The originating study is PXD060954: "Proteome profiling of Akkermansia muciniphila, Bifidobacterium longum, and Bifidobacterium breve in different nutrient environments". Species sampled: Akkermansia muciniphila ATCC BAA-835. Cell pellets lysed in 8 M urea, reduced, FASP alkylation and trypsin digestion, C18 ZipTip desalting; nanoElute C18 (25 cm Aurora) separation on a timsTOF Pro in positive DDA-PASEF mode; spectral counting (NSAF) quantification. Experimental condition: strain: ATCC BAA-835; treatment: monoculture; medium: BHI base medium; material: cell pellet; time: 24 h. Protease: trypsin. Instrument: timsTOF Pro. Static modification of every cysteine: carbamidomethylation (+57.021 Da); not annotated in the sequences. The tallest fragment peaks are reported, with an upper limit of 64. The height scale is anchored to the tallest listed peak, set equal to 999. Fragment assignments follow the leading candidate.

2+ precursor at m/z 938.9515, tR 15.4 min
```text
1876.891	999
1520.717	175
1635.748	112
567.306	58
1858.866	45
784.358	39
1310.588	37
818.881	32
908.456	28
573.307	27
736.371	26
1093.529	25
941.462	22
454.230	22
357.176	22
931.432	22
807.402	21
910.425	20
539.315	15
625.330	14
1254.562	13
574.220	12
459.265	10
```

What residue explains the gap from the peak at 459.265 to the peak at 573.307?
That is a gap of 114.042, so it matches asparagine (N) (residue mass 114.043).

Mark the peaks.
y4 (459.265), y5 +N (573.307), y6 +Y (736.371), y7 +A (807.402), y8 +T (908.456), y10 +GQ (1093.529), y12 +GC (1310.588), y14 +PI (1520.717), y15 +D (1635.748), y17 2+ +IA (910.425), b4 (357.176), b5 +P (454.230), b6 +I (567.306), b8 +GC (784.358), a6 (539.315), parent (1876.891)

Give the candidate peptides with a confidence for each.
GIADPIGCGQTAYNNVAR (confidence 99%)

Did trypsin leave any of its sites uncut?
The peptide contains none.